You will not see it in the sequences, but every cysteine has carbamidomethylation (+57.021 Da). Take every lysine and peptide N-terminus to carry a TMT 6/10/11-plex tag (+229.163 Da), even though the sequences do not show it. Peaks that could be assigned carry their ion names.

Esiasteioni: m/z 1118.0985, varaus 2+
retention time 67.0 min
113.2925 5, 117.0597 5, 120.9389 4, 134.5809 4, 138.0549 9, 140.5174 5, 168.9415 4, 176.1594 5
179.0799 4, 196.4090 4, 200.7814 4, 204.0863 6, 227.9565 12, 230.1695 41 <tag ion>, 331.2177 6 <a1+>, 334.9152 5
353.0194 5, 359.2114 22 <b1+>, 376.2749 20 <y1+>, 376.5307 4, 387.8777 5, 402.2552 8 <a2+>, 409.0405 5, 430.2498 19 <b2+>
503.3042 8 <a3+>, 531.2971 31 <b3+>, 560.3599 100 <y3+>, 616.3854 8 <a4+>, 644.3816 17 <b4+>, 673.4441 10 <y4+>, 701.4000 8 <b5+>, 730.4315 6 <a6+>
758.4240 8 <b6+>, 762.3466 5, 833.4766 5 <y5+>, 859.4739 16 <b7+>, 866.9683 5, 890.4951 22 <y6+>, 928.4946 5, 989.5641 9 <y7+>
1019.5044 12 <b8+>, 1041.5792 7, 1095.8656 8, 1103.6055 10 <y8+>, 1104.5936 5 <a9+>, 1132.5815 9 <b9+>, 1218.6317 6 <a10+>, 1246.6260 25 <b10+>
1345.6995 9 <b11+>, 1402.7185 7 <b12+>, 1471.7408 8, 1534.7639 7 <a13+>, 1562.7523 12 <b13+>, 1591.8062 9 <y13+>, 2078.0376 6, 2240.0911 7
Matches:
  EATLGGTCLNVGCIPSK	99%
Chemical formula: C89[13C]8H165N23[15N]2O30S2; Monoisotopic mass: 2234.1805 Da; Explained intensity: 77%; Bonds covered: 15 of 16; Source protein: Dihydrolipoyl dehydrogenase (Dld, Q9VVL7); Residues: 69-85; Neutral mass: 2234.182 Da; Stretches of unproven order: P15-S16

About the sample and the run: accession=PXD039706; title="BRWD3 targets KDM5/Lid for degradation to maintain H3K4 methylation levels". The origin of the sample is Drosophila melanogaster. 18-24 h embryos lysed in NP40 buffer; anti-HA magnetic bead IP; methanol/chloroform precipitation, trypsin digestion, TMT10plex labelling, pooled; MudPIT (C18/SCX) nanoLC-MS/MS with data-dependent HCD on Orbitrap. Proteolytic enzyme: trypsin. Peptides were fragmented with HCD and the spectra were recorded on Orbitrap Fusion.